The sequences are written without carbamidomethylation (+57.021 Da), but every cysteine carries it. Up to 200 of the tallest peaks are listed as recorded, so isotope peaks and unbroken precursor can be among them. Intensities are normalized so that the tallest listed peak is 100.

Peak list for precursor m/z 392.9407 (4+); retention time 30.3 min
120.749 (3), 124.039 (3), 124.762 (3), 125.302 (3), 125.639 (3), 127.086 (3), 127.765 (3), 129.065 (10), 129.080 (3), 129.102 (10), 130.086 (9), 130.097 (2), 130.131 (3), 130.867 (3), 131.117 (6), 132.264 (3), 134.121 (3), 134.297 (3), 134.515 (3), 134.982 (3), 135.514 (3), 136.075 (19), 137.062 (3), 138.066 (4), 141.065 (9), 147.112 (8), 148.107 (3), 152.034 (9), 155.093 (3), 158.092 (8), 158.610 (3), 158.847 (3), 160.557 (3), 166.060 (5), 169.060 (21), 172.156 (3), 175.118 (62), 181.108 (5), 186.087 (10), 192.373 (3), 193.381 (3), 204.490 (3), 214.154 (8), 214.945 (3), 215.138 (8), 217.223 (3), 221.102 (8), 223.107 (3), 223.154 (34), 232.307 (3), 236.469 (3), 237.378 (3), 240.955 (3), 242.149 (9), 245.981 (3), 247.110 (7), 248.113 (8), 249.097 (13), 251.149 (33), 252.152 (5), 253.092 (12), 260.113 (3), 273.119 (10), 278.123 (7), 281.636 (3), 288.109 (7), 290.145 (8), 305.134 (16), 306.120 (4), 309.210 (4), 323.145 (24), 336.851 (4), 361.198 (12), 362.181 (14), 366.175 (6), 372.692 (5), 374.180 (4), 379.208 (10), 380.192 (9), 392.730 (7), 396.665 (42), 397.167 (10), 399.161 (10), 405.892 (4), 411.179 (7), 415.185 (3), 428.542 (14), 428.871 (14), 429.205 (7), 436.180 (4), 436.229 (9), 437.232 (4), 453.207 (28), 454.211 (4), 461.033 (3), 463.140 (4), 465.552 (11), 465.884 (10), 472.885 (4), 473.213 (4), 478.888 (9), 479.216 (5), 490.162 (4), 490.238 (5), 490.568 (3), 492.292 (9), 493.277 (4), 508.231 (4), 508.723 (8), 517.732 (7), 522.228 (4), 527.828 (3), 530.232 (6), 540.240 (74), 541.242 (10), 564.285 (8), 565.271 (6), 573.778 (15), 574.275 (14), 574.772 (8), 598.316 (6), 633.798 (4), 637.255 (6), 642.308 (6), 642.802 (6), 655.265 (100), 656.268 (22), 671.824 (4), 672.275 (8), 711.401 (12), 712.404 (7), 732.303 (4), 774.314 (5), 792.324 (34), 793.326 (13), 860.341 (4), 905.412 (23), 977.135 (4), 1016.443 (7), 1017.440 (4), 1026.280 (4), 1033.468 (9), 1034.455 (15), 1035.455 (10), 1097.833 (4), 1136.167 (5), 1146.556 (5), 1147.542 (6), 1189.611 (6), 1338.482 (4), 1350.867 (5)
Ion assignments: 175.118: y1; 290.145: y2; 453.207: y3; 540.240: y4; 655.265: y5; 792.324: y6; 396.665: y6++; 905.412: y7; 1033.468: y8; 1146.556: y9; 573.778: y9++; 642.308: y10++; 428.542: y10+++; 465.552: b12+++; 158.092: y1-NH3; 273.119: y2-NH3; 137.062: y2-NH3++; 436.180: y3-NH3; 522.228: y4-H2O; 637.255: y5-H2O; 774.314: y6-H2O; 1016.443: y8-NH3; 508.231: y8-H2O++; 508.723: y8-NH3++; 565.271: y9-NH3++; 633.798: y10-NH3++; 129.102: a2; 214.154: internal-LQ-CO; 223.154: internal-HL-CO; 242.149: internal-LQ; 251.149: internal-HL; 253.092: internal-HD; 366.175: internal-LHD; 379.208: internal-HLQ; 380.192: internal-Q[Deamidated]HL; 492.292: internal-HLQL; 136.075: immonium Y; 252.152: internal-HL M+1; 397.167: y6++ M+1; 454.211: y3 M+1; 465.884: b12+++ M+1; 541.242: y4 M+1; 574.275: y9++ M+1; 574.772: y9++ M+2; 656.268: y5 M+1; 793.326: y6 M+1; 1017.440: y8-NH3 M+1
Hits:
- VGQ[Deamidated]HLQLHDSYDR (confidence 75%)
- VGQHLQLHDSYDR at M+1 (confidence 15%)
- VGQHLQ[Deamidated]LHDSYDR (confidence 5%)
Protein: Myosin-binding protein C, cardiac-type (MYBPC3, Q14896)
Residues: 203-215
Taxon: Homo sapiens

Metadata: The biological source of the sample is Homo sapiens. Recorded for this sample: clinical group: histologically normal; time: adult; material: heart; extract: basic reversed-phase peptide fractionation; method: basic reversed-phase fractionation, LTQ Orbitrap Elite; fraction: 13. Proteolysis: trypsin. Frag. method: HCD.